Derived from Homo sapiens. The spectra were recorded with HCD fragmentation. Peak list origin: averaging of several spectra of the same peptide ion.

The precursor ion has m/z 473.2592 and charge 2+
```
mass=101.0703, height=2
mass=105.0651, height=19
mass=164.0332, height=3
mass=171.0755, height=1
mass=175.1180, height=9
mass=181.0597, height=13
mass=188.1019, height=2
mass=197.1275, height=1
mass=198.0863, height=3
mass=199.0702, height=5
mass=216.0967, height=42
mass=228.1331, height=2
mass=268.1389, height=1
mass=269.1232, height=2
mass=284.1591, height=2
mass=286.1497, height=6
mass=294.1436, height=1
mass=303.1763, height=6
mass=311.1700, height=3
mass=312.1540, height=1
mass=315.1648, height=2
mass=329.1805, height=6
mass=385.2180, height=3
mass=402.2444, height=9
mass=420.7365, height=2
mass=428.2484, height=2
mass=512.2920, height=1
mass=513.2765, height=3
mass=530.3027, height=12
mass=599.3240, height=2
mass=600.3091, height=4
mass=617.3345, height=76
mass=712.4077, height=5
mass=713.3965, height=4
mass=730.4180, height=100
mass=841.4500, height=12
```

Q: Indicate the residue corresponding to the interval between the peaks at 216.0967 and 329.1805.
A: Measured gap 113.0838 versus residue mass 113.0841: a match to leucine or isoleucine (L/I).

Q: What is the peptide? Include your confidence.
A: SQLSQVQR, probability 99%

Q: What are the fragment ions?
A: immonium Q = 101.07 | y1+ = 175.12 | a2+ = 188.10 | b2-H2O+ = 198.09 | b2-NH3+ = 199.07 | b2+ = 216.10 | int. QV = 228.13 | y2-NH3+ = 286.15 | y2+ = 303.18 | b3-H2O+ = 311.17 | b3-NH3+ = 312.15 | int. SQV = 315.16 | b3+ = 329.18 | y3-NH3+ = 385.22 | y3+ = 402.24 | y7-H2O++ = 420.74 | int. LSQV = 428.25 | y4-H2O+ = 512.29 | y4-NH3+ = 513.28 | y4+ = 530.30 | y5-H2O+ = 599.32 | y5-NH3+ = 600.31 | y5+ = 617.33 | y6-H2O+ = 712.41 | y6-NH3+ = 713.40 | y6+ = 730.42 | y7-NH3+ = 841.45

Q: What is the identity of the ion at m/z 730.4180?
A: The ion at m/z 730.4180 is y6+, corresponding to the last 6 residues (LSQVQR), charge 1+.

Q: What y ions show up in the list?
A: y1, y2, y3, y4, y5 and y6.